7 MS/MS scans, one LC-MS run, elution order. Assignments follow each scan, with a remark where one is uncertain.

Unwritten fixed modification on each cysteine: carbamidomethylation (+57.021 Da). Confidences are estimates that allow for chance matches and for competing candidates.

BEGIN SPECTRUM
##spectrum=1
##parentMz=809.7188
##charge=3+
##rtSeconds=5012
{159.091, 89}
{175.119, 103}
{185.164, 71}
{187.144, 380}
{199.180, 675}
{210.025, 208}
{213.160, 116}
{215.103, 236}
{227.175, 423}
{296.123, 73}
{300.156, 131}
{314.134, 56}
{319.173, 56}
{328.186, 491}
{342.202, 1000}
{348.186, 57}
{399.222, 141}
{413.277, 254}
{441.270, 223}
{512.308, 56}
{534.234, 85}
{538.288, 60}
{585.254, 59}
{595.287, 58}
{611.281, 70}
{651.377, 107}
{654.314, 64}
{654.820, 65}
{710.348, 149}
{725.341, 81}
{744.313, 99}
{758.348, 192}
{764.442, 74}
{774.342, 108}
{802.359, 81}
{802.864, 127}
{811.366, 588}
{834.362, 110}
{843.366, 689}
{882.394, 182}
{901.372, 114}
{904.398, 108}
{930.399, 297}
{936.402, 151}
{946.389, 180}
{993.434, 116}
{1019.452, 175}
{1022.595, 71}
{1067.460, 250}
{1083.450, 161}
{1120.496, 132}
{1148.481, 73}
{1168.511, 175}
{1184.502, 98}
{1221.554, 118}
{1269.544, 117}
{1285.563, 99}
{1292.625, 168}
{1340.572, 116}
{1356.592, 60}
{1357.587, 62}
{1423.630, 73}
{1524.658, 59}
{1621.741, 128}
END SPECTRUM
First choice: ILDVLADPTM[Oxidation]ATTHGDYTTMSR at M+2 - very likely, 95%
Identified fragments: {"175.119": "y(1)", "185.164": "internal-VL-CO", "199.180": "a(2)", "213.160": "internal-VL", "215.103": "internal-DV", "227.175": "b(2)", "296.123": "internal-DPT-H2O", "300.156": "internal-LAD", "314.134": "internal-DPT", "328.186": "internal-LDV", "342.202": "b(3)", "399.222": "internal-DVLA", "413.277": "a(4)", "441.270": "b(4)", "534.234": "y(9)++", "595.287": "y(5)", "744.313": "y(13)++", "758.348": "y(6)", "811.366": "y(15)-CH4SO++", "834.362": "y(15)-H2O++", "843.366": "y(15)++", "904.398": "y(17)-CH4SO++", "930.399": "y(8)", "936.402": "y(17)++", "1067.460": "y(9)", "1168.511": "y(10)", "1269.544": "y(11)", "1340.572": "y(12)", "1423.630": "y(13)-CH4SO"}

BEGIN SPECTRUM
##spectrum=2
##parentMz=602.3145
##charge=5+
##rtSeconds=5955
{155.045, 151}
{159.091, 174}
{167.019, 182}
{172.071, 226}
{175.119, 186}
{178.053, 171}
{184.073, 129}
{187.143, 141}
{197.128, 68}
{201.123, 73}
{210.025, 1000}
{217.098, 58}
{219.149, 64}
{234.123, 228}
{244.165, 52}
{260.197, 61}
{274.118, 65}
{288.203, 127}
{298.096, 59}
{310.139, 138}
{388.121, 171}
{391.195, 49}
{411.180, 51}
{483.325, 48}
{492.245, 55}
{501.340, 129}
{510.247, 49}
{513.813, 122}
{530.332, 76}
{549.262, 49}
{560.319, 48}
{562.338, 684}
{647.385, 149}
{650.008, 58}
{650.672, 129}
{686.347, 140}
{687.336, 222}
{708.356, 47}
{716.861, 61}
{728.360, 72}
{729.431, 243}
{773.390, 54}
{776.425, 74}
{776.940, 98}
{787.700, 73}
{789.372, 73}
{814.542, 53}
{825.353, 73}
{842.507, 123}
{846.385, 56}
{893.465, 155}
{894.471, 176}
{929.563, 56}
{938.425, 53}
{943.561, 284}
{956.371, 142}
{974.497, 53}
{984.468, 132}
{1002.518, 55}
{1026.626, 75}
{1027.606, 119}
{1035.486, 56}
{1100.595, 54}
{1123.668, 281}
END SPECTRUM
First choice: GNFGDKNTLICHVSGFHPPDISIQLLK - very likely, 90%
Identified fragments: {"155.045": "b(2)-NH3", "172.071": "b(2)", "187.143": "y(3)++", "260.197": "y(2)", "310.139": "internal-PPD", "391.195": "internal-VSGF", "411.180": "internal-ICH", "483.325": "y(4)-H2O", "501.340": "y(4)", "510.247": "internal-ICHV", "513.813": "y(9)++", "562.338": "y(10)++", "650.008": "y(17)+++", "776.425": "y(14)++", "814.542": "y(7)", "929.563": "y(8)", "974.497": "y(17)++", "1026.626": "y(9)", "1123.668": "y(10)"}

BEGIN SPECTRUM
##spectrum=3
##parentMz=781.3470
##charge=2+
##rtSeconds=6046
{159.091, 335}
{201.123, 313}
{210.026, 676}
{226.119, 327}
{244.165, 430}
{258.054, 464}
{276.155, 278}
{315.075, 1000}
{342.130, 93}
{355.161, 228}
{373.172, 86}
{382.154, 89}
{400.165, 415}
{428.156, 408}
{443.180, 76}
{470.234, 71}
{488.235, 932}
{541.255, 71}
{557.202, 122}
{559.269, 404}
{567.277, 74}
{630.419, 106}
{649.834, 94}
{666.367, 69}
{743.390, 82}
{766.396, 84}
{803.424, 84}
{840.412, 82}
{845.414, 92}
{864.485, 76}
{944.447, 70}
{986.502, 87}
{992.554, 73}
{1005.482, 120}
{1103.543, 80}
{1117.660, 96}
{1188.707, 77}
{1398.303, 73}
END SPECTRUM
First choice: CD[Dehydrated]GIEFDAIAPDEK - very likely, 90%
Identified fragments: {"258.054": "b(2)", "276.155": "y(2)", "315.075": "b(3)", "342.130": "internal-PDE", "373.172": "y(3)-H2O", "400.165": "a(4)", "428.156": "b(4)", "488.235": "y(4)", "541.255": "y(5)-H2O", "557.202": "b(5)", "559.269": "y(5)", "743.390": "y(7)", "840.412": "y(8)-H2O", "1005.482": "y(9)"}

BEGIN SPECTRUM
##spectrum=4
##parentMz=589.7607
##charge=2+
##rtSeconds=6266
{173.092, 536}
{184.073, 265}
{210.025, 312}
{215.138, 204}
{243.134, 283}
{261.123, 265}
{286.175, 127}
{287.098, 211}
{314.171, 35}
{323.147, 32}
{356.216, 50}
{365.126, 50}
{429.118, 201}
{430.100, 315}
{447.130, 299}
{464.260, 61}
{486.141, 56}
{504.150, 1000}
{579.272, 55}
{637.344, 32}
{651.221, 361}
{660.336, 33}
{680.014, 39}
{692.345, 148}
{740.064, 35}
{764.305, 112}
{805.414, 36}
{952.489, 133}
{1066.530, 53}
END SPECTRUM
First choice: TALELFGCDH[Oxidation] - likely, 70%; or another sequence or form - long shot, 30%
Identified fragments: {"173.092": "b(2)", "215.138": "internal-LE-CO", "243.134": "internal-LE", "286.175": "b(3)", "287.098": "y(2)", "314.171": "internal-ALE", "356.216": "internal-LEL", "365.126": "internal-FGC", "429.118": "y(3)-H2O", "447.130": "y(3)", "486.141": "y(4)-H2O", "504.150": "y(4)", "651.221": "y(5)", "764.305": "y(6)"}

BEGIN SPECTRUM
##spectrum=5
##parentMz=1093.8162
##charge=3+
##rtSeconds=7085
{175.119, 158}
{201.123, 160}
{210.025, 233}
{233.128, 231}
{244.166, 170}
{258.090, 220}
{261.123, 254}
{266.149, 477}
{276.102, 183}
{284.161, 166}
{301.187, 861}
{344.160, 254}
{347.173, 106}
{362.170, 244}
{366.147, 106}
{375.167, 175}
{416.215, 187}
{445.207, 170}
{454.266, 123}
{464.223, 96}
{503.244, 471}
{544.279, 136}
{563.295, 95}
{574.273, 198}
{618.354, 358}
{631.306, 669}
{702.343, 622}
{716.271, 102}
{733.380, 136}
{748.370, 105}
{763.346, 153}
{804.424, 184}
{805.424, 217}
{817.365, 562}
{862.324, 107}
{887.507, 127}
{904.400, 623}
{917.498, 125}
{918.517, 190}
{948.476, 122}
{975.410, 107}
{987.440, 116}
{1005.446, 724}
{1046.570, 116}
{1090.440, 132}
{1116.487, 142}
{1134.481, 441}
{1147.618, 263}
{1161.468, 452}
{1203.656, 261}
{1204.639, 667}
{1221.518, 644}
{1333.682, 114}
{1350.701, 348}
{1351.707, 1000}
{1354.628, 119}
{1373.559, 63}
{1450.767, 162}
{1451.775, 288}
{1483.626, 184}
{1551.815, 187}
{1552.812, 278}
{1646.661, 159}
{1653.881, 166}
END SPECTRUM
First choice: GSMVQDDEIDAPVSVAYM[Oxidation]MSETSDAGASDGPK at M+3 - long shot, 35%; or GSMVQDDEIDAP[Oxidation]VSVAYMMSETSDAGASDGPK at M+3 - long shot, 25%; or GSMVQDDEIDAPVSVAYMM[Oxidation]SETSDAGASDGPK at M+3 - long shot, 25%
Identified fragments (first sequence): {"244.166": "y(2)", "258.090": "b(3)-H2O", "276.102": "b(3)", "284.161": "y(3)-NH3", "301.187": "y(3)", "347.173": "a(4)", "375.167": "b(4)", "416.215": "y(4)", "454.266": "internal-PVSVA", "503.244": "y(5)", "574.273": "y(6)", "631.306": "y(7)", "702.343": "y(8)", "817.365": "y(9)", "862.324": "b(8)", "904.400": "y(10)", "975.410": "b(9)", "987.440": "y(11)-H2O", "1005.446": "y(11)", "1090.440": "b(10)", "1116.487": "y(12)-H2O", "1134.481": "y(12)", "1161.468": "b(11)", "1221.518": "y(13)"}

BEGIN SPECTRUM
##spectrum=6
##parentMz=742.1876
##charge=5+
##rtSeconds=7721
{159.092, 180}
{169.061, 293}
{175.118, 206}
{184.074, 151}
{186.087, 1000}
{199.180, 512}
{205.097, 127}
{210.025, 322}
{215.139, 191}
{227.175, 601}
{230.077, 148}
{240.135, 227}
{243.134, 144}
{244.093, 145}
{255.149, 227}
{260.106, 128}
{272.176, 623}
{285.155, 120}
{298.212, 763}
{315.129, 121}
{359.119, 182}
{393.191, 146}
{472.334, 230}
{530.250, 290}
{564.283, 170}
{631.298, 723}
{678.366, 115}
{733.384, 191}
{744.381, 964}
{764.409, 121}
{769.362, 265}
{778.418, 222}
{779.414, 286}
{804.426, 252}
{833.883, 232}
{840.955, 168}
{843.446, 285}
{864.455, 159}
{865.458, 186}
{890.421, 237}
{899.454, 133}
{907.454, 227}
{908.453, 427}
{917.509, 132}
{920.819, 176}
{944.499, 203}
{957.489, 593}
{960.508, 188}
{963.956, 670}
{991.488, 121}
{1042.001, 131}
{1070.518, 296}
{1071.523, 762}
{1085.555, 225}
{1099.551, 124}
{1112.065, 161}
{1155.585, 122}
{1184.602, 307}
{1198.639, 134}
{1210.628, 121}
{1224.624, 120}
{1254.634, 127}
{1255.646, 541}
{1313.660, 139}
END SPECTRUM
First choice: ANVDNEALGLTGKIILTHADLTMDIQNVITHSMR at M+2 - toss-up, 45%; or ANVDN[Deamidated]EALGLTGKIILTHADLTMDIQNVITHSMR at M+1 - toss-up, 40%
Identified fragments (first sequence): {"169.061": "b(2)-NH3", "175.118": "y(1)", "186.087": "b(2)", "285.155": "b(3)", "315.129": "internal-NEA", "359.119": "internal-DNE", "393.191": "y(3)", "530.250": "y(4)", "631.298": "y(5)", "744.381": "y(6)", "843.446": "y(7)", "957.489": "y(8)", "991.488": "y(17)++", "1042.001": "y(18)++", "1085.555": "y(9)", "1198.639": "y(10)", "1313.660": "y(11)"}

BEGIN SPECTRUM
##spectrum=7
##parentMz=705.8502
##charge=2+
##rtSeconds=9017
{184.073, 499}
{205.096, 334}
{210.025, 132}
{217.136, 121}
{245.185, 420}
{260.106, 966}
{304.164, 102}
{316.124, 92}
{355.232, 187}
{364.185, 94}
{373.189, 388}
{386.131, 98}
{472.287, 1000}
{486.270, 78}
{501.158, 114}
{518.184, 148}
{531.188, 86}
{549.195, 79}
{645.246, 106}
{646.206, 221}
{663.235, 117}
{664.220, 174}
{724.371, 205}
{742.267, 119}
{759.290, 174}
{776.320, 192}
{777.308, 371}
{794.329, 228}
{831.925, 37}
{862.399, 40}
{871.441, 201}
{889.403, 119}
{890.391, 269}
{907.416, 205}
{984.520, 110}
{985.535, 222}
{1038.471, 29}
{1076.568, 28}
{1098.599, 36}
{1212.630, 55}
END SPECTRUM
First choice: DSNNSYLIMQIL - very likely, 90%
Identified fragments: {"245.185": "y(2)", "316.124": "internal-SNN", "355.232": "y(3)-H2O", "364.185": "internal-SYL", "373.189": "internal-IMQ", "486.270": "y(4)-H2O", "501.158": "b(5)-NH3", "518.184": "b(5)", "663.235": "b(6)-H2O", "664.220": "b(6)-NH3", "776.320": "b(7)-H2O", "777.308": "b(7)-NH3", "794.329": "b(7)", "889.403": "b(8)-H2O", "890.391": "b(8)-NH3", "907.416": "b(8)", "1076.568": "y(9)-H2O"}

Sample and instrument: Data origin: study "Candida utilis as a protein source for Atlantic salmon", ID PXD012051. The sample material stems from Salmo salar. The sample: material: blood plasma. Proteins were digested with trypsin. Measured on Q Exactive.